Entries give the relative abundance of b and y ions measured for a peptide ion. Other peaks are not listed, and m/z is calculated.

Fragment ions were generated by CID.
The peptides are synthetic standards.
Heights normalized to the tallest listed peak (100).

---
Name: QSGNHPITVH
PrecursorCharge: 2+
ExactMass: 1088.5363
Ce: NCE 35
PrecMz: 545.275
productMz: [156.077,216.098,255.145,273.119,283.668,311.141,352.198,356.193,387.162,409.219,418.206,437.730,467.741,469.277,481.246,524.221,566.330,621.274,703.389,734.358,817.432,835.406,874.453,934.474,961.485]
rel_int: [33,2,17,6,2,1,7,33,11,20,2,28,24,15,32,34,100,6,20,10,23,6,17,72,3]
label: ["y1+","b2+","y2+","b3+","y5++","b6++","y6++","y3+","b4+","y7++","b8++","y8++","b9++","y4+","y9++","b5+","y5+","b6+","y6+","b7+","y7+","b8+","y8+","b9+","y9+"]

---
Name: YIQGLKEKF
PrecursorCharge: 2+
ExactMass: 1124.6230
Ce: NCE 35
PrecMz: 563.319
productMz: [166.086,276.163,277.155,294.181,361.216,405.213,416.732,423.224,425.245,462.235,480.779,481.787,551.319,575.319,664.403,703.414,721.424,832.456,849.483,960.551,962.567]
rel_int: [7,1,53,16,1,32,88,12,56,12,99,34,30,8,8,8,84,100,55,23,3]
label: ["y1+","y4++","b2+","y2+","y6++","b3+","b7++","y3+","y7++","b4+","b8++","y8++","y4+","b5+","y5+","b6+","y6+","b7+","y7+","b8+","y8+"]

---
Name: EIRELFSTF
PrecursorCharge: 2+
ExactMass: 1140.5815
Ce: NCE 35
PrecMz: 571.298
productMz: [166.086,243.134,267.134,354.166,399.235,438.235,488.759,501.234,506.777,528.278,614.318,641.362,743.361,788.430,875.462,899.462,976.510]
rel_int: [21,5,53,47,18,3,82,42,5,8,5,55,11,100,61,16,66]
label: ["y1+","b2+","y2+","y3+","b3+","b7++","b8++","y4+","y8++","b4+","y5+","b5+","y6+","b6+","b7+","y7+","b8+"]

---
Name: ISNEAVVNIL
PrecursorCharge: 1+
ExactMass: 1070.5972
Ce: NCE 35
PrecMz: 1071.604
productMz: [614.314,628.403,713.383,827.426,940.510]
rel_int: [8,1,11,19,100]
label: ["b6+","y6+","b7+","b8+","b9+"]

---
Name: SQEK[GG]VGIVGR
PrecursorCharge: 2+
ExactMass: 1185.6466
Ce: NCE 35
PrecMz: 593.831
productMz: [175.119,216.098,232.140,300.695,331.209,345.140,372.188,421.764,428.730,444.293,486.285,501.314,506.775,550.315,587.278,600.383,686.347,743.368,842.521,856.452,955.521,971.563,1012.542]
rel_int: [4,9,27,2,46,6,9,1,2,15,18,100,1,4,14,35,46,7,23,29,32,27,4]
label: ["y1+","b2+","y2+","y6++","y3+","b3+","b6++","y7++","b7++","y4+","y8++","y5+","b9++","y9++","b4+","y6+","b5+","b6+","y7+","b7+","b8+","y8+","b9+"]

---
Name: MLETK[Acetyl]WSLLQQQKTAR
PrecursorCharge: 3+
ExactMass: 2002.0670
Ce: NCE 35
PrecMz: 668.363
productMz: [245.132,246.156,302.182,347.204,366.212,374.174,430.241,459.723,475.299,486.783,516.265,543.325,572.807,586.841,603.357,636.836,645.328,679.881,731.416,764.895,815.457,828.943,831.407,859.474,879.979,914.985,918.439,936.521,972.559,1031.523]
rel_int: [7,2,1,2,1,6,2,1,3,7,1,8,2,32,3,5,10,36,3,16,57,2,5,4,100,2,2,28,1,1]
label: ["b2+","y2+","y5++","y3+","y6++","b3+","y7++","b7++","y4+","y8++","b8++","y9++","b9++","y10++","y5+","b10++","b5+","y11++","y6+","b12++","y13++","b13++","b6+","y7+","y14++","b15++","b7+","y15++","y8+","b8+"]